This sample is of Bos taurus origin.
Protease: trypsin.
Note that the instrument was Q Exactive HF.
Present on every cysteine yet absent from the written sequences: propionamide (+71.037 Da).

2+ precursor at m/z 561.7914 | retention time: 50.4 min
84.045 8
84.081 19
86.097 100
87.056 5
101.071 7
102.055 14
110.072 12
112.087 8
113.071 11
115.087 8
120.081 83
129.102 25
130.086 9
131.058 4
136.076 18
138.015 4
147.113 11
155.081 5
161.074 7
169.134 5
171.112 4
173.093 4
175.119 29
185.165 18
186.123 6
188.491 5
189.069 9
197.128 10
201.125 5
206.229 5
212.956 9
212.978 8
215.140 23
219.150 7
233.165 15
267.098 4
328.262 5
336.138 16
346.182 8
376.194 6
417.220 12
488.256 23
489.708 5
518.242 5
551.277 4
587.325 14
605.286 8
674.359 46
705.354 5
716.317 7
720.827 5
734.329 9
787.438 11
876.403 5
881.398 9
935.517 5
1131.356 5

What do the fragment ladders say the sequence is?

The precursor has m/z 561.7914 and charge 2+, which gives a neutral mass of 1121.568 Da.

y ladder as read from the C-terminus, with water plus a proton (19.018) as the base:
y1 175.119: +156.101 = R
y3 346.182: +171.063 = possibly G + N
y4 417.220: +71.038 = A
y5 488.256: +71.036 = A
y6 587.325: +99.069 = V
y7 674.359: +87.034 = S
y8 787.438: +113.079 = L/I
Spacing between the final y ion and MH+: 335.14 = an open gap

Here is the b series, read from the N-terminus and starting from a proton (1.007):
b2 189.069: +188.062 = possibly G + M, or S + T
b3 336.138: +147.069 = F

These singly charged ions give only part of the sequence: <188.062>FLSVAA<171.063>R. Read L as L or I.

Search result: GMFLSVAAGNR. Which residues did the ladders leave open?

188.062: GM, 188.062 by calculation
171.063: GN, 171.064 by calculation
Whole peptide: calculated 1121.565 Da, measured 1121.568.

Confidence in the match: 0.99
Annotated peaks:
86.097: imm(L/I)
87.056: imm(N)
112.087: imm(R-NH3)
120.081: imm(F)
161.074: a2
171.112: int. VA
175.119: y1
189.069: b2
201.125: int. LS
336.138: b3
346.182: y3
417.220: y4
488.256: y5
518.242: b5-H2O
587.325: y6
674.359: y7
787.438: y8